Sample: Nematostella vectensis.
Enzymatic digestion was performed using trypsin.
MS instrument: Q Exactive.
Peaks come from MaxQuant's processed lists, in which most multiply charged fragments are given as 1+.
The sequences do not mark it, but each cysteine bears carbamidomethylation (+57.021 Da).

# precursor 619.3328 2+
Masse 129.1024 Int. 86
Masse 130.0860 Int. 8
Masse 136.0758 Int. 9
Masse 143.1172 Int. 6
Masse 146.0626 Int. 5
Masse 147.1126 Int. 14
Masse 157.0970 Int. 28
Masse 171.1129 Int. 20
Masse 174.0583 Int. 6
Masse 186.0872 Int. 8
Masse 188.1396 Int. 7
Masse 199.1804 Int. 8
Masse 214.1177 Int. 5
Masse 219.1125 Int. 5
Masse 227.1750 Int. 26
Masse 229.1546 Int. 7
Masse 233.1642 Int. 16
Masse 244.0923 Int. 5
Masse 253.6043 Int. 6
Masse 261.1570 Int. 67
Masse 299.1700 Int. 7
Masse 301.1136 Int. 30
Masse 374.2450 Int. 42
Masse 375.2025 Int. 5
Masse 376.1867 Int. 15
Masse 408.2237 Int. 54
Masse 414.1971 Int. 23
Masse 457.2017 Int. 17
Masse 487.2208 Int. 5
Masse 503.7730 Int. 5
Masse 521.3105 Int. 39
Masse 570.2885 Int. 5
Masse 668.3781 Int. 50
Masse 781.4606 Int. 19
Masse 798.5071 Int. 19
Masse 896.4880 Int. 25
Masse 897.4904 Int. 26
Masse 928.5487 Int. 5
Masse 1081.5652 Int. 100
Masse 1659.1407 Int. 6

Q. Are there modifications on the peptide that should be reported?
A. Yes, namely carbamylation on the N-terminus.

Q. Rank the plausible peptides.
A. {"(carb)-LGQDLFLFNK": "fairly confident, 90%"}

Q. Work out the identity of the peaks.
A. {"y9": 1081.5652, "a1": 129.1024, "y2": 261.1570, "y3": 408.2237, "y5": 668.3781, "internal LFL": 374.2450, "y4": 521.3105, "internal GQD": 301.1136, "b1": 157.0970, "y7+i": 897.4904, "y7": 896.4880, "internal GQDL": 414.1971, "y6": 781.4606, "b4": 457.2017, "internal DLF": 376.1867, "y1": 147.1126, "y1-NH3": 130.0860, "internal GQ": 186.0872, "internal LFN": 375.2025, "b5": 570.2885, "y8-H2O^2": 503.7730, "internal QD": 244.0923, "b2": 214.1177}